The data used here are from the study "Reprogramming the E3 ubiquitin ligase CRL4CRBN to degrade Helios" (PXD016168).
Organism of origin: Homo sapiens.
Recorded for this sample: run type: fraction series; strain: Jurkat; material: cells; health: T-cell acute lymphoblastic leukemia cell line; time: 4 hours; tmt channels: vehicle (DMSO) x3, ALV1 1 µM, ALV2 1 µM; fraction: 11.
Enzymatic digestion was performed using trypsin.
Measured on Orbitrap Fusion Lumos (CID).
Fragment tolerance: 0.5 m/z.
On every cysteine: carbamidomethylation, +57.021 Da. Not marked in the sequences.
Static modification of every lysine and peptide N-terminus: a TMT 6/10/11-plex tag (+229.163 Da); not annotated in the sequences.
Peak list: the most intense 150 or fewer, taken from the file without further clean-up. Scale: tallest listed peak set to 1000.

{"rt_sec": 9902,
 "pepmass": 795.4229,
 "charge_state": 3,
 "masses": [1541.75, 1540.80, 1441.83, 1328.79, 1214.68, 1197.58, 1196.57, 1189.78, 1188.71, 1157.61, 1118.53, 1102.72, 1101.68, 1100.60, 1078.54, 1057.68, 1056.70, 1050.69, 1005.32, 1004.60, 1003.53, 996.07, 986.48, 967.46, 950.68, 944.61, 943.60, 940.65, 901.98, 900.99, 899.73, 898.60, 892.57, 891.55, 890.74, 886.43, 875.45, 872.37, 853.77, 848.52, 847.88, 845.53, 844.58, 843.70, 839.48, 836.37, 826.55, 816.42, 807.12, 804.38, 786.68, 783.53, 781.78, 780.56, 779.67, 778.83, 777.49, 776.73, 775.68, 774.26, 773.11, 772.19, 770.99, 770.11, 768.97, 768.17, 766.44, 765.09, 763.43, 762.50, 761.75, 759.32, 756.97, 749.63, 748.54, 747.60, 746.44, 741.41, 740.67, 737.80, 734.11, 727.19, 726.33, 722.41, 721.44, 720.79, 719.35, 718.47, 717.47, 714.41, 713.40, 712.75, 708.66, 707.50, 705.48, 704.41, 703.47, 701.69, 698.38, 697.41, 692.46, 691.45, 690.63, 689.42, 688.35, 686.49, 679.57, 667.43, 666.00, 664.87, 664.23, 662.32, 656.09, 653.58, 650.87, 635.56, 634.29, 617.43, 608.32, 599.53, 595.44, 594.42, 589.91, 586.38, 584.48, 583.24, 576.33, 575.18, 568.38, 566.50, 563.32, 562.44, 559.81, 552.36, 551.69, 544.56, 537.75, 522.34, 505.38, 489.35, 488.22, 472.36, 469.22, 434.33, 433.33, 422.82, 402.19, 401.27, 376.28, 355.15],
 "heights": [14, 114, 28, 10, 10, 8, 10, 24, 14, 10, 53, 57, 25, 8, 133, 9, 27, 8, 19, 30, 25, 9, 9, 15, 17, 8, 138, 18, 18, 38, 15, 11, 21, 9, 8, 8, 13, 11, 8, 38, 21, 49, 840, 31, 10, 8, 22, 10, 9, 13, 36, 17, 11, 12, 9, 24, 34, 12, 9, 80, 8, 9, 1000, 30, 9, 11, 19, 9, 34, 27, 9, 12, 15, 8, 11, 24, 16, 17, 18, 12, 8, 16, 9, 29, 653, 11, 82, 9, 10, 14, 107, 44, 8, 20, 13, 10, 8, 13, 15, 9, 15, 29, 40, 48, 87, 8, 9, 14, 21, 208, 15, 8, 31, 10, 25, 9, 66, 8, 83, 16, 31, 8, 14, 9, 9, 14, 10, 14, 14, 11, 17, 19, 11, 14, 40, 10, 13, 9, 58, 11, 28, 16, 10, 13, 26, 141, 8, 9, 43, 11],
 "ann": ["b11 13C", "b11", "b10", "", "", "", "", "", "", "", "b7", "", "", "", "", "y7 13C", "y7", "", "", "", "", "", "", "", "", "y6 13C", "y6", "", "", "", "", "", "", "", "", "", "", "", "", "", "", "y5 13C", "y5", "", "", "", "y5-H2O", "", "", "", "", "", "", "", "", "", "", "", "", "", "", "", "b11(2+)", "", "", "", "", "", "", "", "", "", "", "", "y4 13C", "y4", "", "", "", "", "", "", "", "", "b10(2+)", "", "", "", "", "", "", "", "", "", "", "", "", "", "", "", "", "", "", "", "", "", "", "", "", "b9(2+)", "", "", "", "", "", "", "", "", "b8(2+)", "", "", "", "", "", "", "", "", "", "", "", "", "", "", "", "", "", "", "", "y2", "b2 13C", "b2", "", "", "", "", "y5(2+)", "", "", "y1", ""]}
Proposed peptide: EEEEEENPLLVPLEEK
How sure: very high
Share of listed intensity explained: 59%
Backbone bonds with an ion: 9 of 15
Species: Homo sapiens
Observed mass: 2383.247 Da